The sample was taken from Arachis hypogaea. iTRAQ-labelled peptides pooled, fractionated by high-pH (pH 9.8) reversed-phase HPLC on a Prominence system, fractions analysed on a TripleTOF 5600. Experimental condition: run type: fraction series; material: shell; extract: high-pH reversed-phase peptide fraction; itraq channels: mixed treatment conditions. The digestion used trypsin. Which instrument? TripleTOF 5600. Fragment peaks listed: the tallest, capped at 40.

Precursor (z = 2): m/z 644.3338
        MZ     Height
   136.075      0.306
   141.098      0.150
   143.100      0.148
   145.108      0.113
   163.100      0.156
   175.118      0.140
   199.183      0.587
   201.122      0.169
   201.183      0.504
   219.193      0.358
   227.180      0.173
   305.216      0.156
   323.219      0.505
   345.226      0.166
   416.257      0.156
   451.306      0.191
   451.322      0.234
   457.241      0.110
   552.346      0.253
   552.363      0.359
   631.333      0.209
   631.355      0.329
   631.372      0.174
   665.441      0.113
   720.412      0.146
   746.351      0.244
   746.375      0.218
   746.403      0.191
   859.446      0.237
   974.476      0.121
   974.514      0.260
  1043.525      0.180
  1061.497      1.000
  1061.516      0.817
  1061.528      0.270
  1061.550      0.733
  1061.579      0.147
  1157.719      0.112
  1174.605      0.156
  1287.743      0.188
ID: ILSDIDSQAGLR, 0.50 or LLSDIDSQAGLR, 0.50
Neutral mass: 1286.653 Da
Ions assigned (top candidate): y10 (1061.52); a2 (199.18); y6 (631.36); y8 (859.45); y7 (746.38); y10-H2O (1043.53); b2 (227.18); y3 (345.23); y4 (416.26); y11 (1174.61); y1 (175.12); y9 (974.48)